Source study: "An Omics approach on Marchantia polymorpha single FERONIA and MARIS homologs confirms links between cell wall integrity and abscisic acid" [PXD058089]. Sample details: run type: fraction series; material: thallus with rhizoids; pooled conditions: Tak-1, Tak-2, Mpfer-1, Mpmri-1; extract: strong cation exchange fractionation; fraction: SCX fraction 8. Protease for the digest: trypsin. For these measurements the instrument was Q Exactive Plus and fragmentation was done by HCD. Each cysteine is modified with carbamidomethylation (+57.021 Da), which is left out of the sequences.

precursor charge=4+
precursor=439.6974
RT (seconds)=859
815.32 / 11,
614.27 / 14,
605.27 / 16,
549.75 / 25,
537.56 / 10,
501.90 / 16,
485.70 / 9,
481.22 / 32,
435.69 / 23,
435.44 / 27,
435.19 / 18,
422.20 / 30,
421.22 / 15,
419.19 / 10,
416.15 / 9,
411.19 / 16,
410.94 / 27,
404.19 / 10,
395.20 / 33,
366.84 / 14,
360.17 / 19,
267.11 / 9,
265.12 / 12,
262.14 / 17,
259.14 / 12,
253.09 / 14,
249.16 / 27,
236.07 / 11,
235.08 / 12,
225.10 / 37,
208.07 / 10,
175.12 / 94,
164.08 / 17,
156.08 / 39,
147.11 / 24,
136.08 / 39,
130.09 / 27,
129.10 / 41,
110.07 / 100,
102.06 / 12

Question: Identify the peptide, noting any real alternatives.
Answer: N[+0.9840]HYIEHGDAGNREDK [firm]

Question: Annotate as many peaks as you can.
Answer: immonium E = 102.06, immonium H = 110.07, y1-H2O = 129.10, y1-NH3 = 130.09, immonium Y = 136.08, y1 = 147.11, a2 = 225.10, b2-H2O = 235.08, b2-NH3 = 236.07, b2 = 253.09, y2 = 262.14, int(EH) = 267.11, y10+++ = 366.84, y7++ = 395.20, y14++++ = 410.94, y14++++ isotope = 411.19, b3 = 416.15, precursor-H2O++++ = 435.19, precursor-NH3++++ = 435.44, precursor-NH3++++ isotope = 435.69, y9++ = 481.22, y13+++ = 501.90, y10++ = 549.75, y11-H2O++ = 605.27, y11++ = 614.27